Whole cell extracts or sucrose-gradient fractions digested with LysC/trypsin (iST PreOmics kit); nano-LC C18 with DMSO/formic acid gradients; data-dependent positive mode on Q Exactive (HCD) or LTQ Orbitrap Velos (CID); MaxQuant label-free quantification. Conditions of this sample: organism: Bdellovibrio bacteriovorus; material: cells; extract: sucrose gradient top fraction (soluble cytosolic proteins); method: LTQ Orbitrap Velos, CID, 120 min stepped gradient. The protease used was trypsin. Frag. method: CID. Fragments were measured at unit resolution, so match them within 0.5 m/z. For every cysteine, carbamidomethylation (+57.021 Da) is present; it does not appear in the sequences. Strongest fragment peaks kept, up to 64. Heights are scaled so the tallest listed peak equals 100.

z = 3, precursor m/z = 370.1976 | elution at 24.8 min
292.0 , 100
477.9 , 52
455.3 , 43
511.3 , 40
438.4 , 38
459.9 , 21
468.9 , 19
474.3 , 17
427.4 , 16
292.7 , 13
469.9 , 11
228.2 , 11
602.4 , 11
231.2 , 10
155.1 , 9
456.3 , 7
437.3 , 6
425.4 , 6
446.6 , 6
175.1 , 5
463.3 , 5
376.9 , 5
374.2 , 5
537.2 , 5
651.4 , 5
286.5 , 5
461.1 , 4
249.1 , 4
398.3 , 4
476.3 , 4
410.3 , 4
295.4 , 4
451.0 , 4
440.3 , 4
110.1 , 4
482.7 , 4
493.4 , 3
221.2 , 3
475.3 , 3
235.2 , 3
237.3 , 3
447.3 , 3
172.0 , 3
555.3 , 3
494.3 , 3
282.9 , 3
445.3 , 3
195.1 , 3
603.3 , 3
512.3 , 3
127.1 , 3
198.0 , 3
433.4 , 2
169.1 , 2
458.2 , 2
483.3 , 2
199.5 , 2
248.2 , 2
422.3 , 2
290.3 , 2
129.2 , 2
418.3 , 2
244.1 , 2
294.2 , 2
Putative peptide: GPTTTPVGGGHK
Confidence: very high, 99%
Other contenders: none close
Monoisotopic mass: 1107.5673 Da; Share of listed intensity explained: 30%; Neutral mass: 1107.571 Da; Residues the ladder does not order: G1-P2, G9-K12
What each peak is:
292.0 , 100 none
477.9 , 52 y10++
455.3 , 43 y5
511.3 , 40 none
438.4 , 38 none
459.9 , 21 none
468.9 , 19 y10-H2O++
474.3 , 17 none
427.4 , 16 y9++
292.7 , 13 none
469.9 , 11 none
228.2 , 11 a3 or y5++
602.4 , 11 none
231.2 , 10 none
155.1 , 9 b2
456.3 , 7 y5 iso1
437.3 , 6 none
425.4 , 6 none
446.6 , 6 none
175.1 , 5 none
463.3 , 5 none
376.9 , 5 none
374.2 , 5 none
537.2 , 5 none
651.4 , 5 y7
286.5 , 5 none
461.1 , 4 none
249.1 , 4 none
398.3 , 4 y4
476.3 , 4 none
410.3 , 4 none
295.4 , 4 none
451.0 , 4 none
440.3 , 4 none
110.1 , 4 imm H
482.7 , 4 none
493.4 , 3 none
221.2 , 3 none
475.3 , 3 none
235.2 , 3 none
237.3 , 3 none
447.3 , 3 none
172.0 , 3 none
555.3 , 3 b6
494.3 , 3 none
282.9 , 3 none
445.3 , 3 none
195.1 , 3 none
603.3 , 3 none
512.3 , 3 none
127.1 , 3 none
198.0 , 3 none
433.4 , 2 none
169.1 , 2 none
458.2 , 2 b5
483.3 , 2 none
199.5 , 2 none
248.2 , 2 none
422.3 , 2 none
290.3 , 2 none
129.2 , 2 none
418.3 , 2 none
244.1 , 2 none
294.2 , 2 none